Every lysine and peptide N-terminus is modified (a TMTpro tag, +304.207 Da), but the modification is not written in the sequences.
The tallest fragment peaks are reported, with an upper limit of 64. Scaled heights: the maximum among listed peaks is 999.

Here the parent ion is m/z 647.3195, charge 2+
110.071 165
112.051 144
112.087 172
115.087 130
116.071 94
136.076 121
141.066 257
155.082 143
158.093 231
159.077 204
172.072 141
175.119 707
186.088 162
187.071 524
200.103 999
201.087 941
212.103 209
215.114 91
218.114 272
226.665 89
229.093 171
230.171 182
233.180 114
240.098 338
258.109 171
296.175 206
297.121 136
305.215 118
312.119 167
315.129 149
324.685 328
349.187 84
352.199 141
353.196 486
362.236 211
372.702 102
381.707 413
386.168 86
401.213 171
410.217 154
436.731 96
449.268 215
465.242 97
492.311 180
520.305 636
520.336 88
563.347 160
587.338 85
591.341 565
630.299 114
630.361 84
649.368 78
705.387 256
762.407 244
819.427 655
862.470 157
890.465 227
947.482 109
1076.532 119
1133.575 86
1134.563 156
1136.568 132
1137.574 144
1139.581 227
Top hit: GSAAGGGGAGEQA 99%
Elemental formula: C45[13C]7H85N15[15N]2O21
Error: -2.9 ppm
Explained intensity: 51%
Bond coverage: 10 of 12
From protein: Actin-related protein 5 (ACTR5, Q9H9F9)
Location: 595-607
Residues whose order the peaks leave open: Q12-A13
Marked peaks:
218.114	y2
362.236	b1
449.268	b2
520.305	b3
591.341	b4
705.387	b6
762.407	b7
819.427	b8
890.465	b9
947.482	b10
1076.532	b11
200.103	y2-H2O
201.087	y2-NH3
386.168	y4-H2O
492.311	a3
563.347	a4
862.470	a9
172.072	internal GGG
186.088	internal AGG
229.093	internal GGGG
240.098	internal AGE-H2O
258.109	internal AGE
297.121	internal GEQ-H2O
315.129	internal GEQ
305.215	tag ion

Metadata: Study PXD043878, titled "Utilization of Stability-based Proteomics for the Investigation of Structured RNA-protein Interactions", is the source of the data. Organism: Homo sapiens. Experimental condition: strain: LNCaP; material: nuclear lysate. The protease here was trypsin. For these measurements the instrument was Orbitrap Exploris 480 and fragmentation was done by HCD.